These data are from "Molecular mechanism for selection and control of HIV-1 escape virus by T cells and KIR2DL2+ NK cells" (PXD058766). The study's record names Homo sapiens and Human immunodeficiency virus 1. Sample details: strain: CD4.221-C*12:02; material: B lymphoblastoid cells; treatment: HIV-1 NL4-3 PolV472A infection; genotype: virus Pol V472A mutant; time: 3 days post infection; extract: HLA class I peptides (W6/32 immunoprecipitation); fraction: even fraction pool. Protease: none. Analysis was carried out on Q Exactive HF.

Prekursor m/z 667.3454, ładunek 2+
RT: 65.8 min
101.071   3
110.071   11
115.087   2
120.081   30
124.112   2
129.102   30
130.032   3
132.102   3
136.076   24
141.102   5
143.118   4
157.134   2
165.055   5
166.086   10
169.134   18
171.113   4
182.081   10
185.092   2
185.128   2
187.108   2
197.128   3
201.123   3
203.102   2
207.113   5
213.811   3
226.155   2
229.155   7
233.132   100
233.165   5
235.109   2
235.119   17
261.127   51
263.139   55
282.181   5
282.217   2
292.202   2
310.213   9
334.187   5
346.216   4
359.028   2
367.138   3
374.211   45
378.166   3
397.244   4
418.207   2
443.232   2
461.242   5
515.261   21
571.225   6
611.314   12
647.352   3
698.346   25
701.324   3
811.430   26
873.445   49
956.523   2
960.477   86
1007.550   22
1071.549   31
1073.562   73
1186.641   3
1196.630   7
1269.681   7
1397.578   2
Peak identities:
166.086: y1 +F
263.139: y2 +P
378.166: y3 +D
647.352: y5 +RL
873.445: y7 +PE
960.477: y8 +S
1073.562: y9 +I
1186.641: y10 +I
261.127: b2 +M(+15.99)I
374.211: b3 +I
461.242: b4 +S
956.523: b8
1071.549: b9 +D
197.128: b2-64
310.213: b3-64
397.244: b4-64
443.232: b4-18
1007.550: b9-64
233.132: a2
346.216: a3
185.092: internal SP
201.123: internal IS
611.314: internal PERLD
120.081: F immonium
Sequences that fit:
  M(+15.99)IISPERLDPF (almost certain, 99%)
PTMs: oxidation on M1
Elemental formula: C60H96N14O18S
Calculated monoisotopic mass: 1332.6748 Da
Cleavages seen: 8 of 10
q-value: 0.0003
Species: Homo sapiens
Order not fixed by the main ion series: P5-E6, R7-L8